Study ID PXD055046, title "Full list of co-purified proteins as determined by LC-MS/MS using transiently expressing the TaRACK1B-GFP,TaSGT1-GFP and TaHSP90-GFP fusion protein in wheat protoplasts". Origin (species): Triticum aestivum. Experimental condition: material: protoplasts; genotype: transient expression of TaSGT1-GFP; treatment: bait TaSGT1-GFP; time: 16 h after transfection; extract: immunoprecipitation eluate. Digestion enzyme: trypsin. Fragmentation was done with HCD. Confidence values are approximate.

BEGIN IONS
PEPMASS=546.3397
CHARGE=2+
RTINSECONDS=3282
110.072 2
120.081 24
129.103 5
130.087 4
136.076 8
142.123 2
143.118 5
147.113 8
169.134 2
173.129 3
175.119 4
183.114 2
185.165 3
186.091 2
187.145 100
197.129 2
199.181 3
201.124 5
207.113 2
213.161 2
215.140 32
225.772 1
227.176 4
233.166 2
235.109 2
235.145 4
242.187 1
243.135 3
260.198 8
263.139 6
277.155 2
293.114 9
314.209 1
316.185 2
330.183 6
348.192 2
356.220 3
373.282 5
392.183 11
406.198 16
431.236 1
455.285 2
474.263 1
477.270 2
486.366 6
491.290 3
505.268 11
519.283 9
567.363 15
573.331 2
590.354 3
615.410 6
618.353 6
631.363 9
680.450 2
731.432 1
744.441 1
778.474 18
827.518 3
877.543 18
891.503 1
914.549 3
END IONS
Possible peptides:
1. TLVYELLIK | 99%
Modified residues: none
Theoretical neutral mass: 1090.6638 Da
Error: +1.0 ppm
Intensity explained: 71%
Cleavages seen: 7 of 8
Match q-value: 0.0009
From protein: glutathione transferase (CFC21_043828, A0A9R1JWY0)
Species: Triticum aestivum
Neutral mass: 1090.665 Da
Order not fixed by the main ion series: T1-L2
Fragment annotation:
| m/z | ion |
|---|---|
| 147.113 | y1 |
| 260.198 | y2 |
| 373.282 | y3 |
| 486.366 | y4 |
| 615.410 | y5 |
| 778.474 | y6 |
| 877.543 | y7 |
| 215.140 | b2 |
| 314.209 | b3 |
| 477.270 | b4 |
| 129.103 | y1-H2O |
| 130.087 | y1-NH3 |
| 242.187 | y2-H2O |
| 197.129 | b2-H2O |
| 187.145 | a2 |
| 185.165 | LV-CO internal |
| 199.181 | LL-CO internal |
| 213.161 | LV internal |
| 227.176 | LL internal |
| 235.145 | VY-CO internal |
| 243.135 | EL internal |
| 263.139 | VY internal |
| 293.114 | YE internal |
| 356.220 | ELL internal |
| 392.183 | VYE internal |
| 406.198 | YEL internal |
| 505.268 | LVYE internal |
| 519.283 | YELL internal |
| 136.076 | Y immonium |